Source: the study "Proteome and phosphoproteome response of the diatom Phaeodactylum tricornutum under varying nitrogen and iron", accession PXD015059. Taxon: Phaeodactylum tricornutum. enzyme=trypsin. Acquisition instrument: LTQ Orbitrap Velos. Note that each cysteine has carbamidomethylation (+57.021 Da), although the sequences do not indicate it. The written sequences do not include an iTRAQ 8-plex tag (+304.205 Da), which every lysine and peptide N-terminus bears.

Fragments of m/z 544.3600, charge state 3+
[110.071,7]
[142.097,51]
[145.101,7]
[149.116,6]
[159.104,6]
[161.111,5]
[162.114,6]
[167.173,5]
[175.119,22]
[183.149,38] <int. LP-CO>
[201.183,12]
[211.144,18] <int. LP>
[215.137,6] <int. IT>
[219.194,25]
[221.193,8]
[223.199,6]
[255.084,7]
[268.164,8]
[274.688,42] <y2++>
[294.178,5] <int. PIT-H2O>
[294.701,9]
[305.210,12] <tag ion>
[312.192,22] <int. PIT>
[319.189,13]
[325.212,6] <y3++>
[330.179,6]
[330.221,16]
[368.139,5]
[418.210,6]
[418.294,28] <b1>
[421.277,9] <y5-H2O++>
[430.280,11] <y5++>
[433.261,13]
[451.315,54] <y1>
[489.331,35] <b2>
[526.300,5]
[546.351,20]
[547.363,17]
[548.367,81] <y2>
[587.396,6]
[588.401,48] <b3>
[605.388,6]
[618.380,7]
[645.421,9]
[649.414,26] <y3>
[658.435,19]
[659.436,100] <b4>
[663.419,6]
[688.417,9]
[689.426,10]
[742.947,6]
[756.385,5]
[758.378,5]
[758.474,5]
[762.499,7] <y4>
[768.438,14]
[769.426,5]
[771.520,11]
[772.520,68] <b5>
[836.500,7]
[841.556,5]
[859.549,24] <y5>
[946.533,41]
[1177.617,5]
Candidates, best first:
1. LAVALPITPK (confidence 99%)
PTMs: only the fixed ones | Formula: C63[13C]14H135N17[15N]2O18 | Calculated mass: 1630.0643 Da | Precursor mass error: -3.7 ppm | Source protein: DUF1279 domain-containing protein (PTTT1_LOCUS33215, A0A8J9T9H1) | Residues: 303-312 | Measured neutral mass: 1630.058 Da